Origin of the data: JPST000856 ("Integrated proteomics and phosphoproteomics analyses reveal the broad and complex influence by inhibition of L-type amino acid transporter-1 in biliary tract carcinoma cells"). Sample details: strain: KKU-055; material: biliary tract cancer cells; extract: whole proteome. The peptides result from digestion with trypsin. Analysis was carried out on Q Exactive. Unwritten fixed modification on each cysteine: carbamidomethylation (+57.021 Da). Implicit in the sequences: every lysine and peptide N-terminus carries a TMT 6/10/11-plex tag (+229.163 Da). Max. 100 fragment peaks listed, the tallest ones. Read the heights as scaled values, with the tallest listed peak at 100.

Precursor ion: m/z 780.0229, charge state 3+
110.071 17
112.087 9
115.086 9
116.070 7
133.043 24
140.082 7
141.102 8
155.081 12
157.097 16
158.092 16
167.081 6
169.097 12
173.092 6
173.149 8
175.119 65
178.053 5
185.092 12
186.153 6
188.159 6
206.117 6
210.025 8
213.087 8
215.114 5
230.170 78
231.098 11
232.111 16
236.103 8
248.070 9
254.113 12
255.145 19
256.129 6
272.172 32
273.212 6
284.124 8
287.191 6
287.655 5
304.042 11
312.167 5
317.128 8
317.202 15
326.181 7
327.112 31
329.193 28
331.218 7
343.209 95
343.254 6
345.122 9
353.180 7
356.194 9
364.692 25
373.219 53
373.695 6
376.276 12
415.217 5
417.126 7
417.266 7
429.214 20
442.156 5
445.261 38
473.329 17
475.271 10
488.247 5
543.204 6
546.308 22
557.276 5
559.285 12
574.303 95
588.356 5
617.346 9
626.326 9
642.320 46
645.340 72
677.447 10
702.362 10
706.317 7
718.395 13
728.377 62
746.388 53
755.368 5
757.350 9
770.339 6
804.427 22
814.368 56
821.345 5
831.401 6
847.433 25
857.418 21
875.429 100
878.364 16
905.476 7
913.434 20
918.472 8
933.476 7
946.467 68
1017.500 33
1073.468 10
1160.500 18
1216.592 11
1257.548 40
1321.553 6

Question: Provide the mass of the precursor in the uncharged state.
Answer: The m/z less the proton mass (1.00728), all multiplied by 3, is 2337.047 Da.

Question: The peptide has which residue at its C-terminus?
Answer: Arginine, symbol R.

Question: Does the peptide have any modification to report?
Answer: Yes, the peptide is modified: oxidation on M15.

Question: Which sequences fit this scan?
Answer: SQEATEAAPSCVGDM[+15.9949]ADTPR - 99%

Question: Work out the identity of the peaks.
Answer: immonium R-NH3 (112.087); immonium C(cam) (133.043); int. AP-CO (141.102); int. AT-H2O (155.081); int. VG (157.097); y1-NH3 (158.092); int. PS-H2O (167.081); int. AP (169.097); int. AT (173.092); y1 (175.119); int. PS (185.092); int. TE-H2O (213.087); whole tag (230.170); int. TE (231.098); int. SC (248.070); y2-NH3 (255.145); int. APS (256.129); y2 (272.172); int. CVG (317.128); b1 (317.202); int. PSC-H2O (327.112); int. PSC (345.122); y3-NH3 (356.194); y3 (373.219); a2 (417.266); b2 (445.261); y4 (488.247); a3 (546.308); b3-NH3 (557.276); y5 (559.285); b3 (574.303); a4 (617.346); y6-CH4SO (642.320); b4 (645.340); y6 (706.317); a5 (718.395); b5-H2O (728.377); b5 (746.388); y7-CH4SO (757.350); y8-CH4SO (814.368); y7 (821.345); a6 (847.433); b6-H2O (857.418); b6 (875.429); y8 (878.364); y9-CH4SO (913.434); a7 (918.472); b7 (946.467); b8 (1017.500); y10-CH4SO (1073.468); y11-CH4SO (1160.500); y12-CH4SO (1257.548); y12 (1321.553)

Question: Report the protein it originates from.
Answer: Septin-9 (SEPTIN9, Q9UHD8), residues 238 to 257.

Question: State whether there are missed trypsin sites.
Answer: None.

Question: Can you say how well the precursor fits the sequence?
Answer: The error is +2.3 ppm, given a calculated m/z of 780.0211.